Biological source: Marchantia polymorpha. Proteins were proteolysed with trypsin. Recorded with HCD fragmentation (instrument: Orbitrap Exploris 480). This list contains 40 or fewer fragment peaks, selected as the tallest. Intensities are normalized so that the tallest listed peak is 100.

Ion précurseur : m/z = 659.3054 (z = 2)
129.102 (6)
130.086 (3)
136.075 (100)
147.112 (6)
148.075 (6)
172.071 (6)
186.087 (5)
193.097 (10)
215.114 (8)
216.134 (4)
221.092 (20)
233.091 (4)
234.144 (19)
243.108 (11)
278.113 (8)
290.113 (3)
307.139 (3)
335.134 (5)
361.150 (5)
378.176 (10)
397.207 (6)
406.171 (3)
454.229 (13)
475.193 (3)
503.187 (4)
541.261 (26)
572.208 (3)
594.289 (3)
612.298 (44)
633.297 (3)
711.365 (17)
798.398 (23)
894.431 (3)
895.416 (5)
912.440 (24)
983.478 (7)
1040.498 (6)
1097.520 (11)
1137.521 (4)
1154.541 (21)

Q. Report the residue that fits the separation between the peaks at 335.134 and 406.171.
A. Delta = 71.037; match: alanine (A) (residue mass 71.037).

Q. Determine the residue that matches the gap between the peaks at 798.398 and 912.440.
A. Taking the difference yields 114.042, in agreement with asparagine (N), residue mass 114.043.

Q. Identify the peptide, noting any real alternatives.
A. YGGGANSVASGYSK
Match probability: 99%

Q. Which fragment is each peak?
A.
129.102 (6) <y1-H2O>
130.086 (3) <y1-NH3>
136.075 (100) <immonium Y>
147.112 (6) <y1>
148.075 (6) <none>
172.071 (6) <int(GGG)>
186.087 (5) <int(AN)>
193.097 (10) <a2>
215.114 (8) <none>
216.134 (4) <y2-H2O>
221.092 (20) <b2>
233.091 (4) <none>
234.144 (19) <y2>
243.108 (11) <int(GAN)>
278.113 (8) <b3>
290.113 (3) <none>
307.139 (3) <a4>
335.134 (5) <b4>
361.150 (5) <none>
378.176 (10) <a5>
397.207 (6) <y3>
406.171 (3) <b5>
454.229 (13) <y4>
475.193 (3) <none>
503.187 (4) <b6-NH3>
541.261 (26) <y5>
572.208 (3) <none>
594.289 (3) <y6-H2O>
612.298 (44) <y6>
633.297 (3) <none>
711.365 (17) <y7>
798.398 (23) <y8>
894.431 (3) <y9-H2O>
895.416 (5) <y9-NH3>
912.440 (24) <y9>
983.478 (7) <y10>
1040.498 (6) <y11>
1097.520 (11) <y12>
1137.521 (4) <y13-NH3>
1154.541 (21) <y13>

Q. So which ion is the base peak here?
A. Peak m/z 136.075 -> immonium Y: the immonium ion of tyrosine.

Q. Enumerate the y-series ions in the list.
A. y1, y2, y3, y4, y5, y6, y7, y8, y9, y10, y11, y12 and y13.